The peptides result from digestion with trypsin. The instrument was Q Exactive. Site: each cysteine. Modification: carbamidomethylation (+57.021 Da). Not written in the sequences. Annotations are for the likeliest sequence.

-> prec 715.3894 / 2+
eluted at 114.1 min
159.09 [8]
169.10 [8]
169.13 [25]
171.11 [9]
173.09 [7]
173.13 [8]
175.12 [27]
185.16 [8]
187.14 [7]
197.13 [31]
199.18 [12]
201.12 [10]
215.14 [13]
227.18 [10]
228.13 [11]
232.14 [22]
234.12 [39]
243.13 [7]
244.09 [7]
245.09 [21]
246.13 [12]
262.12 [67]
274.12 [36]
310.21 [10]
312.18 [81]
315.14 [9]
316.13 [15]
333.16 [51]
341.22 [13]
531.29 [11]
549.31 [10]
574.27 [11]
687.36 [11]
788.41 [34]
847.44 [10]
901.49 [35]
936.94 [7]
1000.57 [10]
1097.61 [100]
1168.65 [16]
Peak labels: none
Putative peptide: unassigned
Measured neutral mass: 1428.764 Da